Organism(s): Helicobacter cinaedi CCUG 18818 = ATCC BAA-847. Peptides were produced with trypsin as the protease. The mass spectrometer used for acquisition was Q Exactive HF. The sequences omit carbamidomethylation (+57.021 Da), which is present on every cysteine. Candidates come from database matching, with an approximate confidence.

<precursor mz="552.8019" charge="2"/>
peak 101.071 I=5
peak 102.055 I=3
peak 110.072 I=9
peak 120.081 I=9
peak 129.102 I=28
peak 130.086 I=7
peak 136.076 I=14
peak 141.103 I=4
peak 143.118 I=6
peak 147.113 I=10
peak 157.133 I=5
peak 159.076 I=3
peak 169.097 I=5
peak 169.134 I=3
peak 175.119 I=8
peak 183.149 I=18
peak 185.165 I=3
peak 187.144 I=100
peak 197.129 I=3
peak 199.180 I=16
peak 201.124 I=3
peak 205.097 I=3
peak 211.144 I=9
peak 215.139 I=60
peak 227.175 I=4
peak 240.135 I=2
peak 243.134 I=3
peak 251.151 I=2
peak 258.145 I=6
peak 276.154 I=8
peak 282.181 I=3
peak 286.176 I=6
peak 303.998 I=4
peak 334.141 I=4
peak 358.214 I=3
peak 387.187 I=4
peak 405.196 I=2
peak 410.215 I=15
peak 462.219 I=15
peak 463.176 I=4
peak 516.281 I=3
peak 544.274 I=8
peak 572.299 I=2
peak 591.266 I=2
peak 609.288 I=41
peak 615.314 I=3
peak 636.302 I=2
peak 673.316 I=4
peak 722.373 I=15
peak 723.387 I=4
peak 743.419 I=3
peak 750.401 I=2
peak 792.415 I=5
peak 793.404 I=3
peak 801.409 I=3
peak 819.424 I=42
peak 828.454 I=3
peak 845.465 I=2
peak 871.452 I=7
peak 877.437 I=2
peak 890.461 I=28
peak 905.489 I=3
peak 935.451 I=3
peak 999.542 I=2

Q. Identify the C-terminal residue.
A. The residue is lysine (K).

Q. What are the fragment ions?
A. y1 +K 147.113, y2 +E 276.154, y3 +E 405.196, y4 +G 462.219, y5 +F 609.288, y6 +I 722.373, y7 +P 819.424, y7 2+ 410.215, y8 +A 890.461, b2 +TL 215.139, b3 +A 286.176, y1-H2O 129.102, y1-NH3 130.086, y2-H2O 258.145, y3-H2O 387.187, y7-H2O 801.409, b2-H2O 197.129, a2 187.144, internal-AP-CO 141.103, internal-AP 169.097, internal-PI-CO 183.149, internal-FG 205.097, internal-PI 211.144, internal-LAP 282.181, internal-FGE 334.141, internal-PIF 358.214, internal-PIFGE 544.274, internal-PIFGEE 673.316, imm. E 102.055, imm. F 120.081

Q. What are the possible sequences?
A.
1) TLAPIFGEEK	99%

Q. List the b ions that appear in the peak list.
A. b2 and b3.

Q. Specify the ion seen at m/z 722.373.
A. m/z 722.373 is due to y6, that is, the last 6 residues (IFGEEK), charge 1+.

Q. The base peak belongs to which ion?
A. m/z 187.144 is assigned as a2, that is, the first 2 residues (TL), charge 1+, minus CO.

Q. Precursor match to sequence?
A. Since the calculated m/z is 552.8004, the error works out to +2.7 ppm.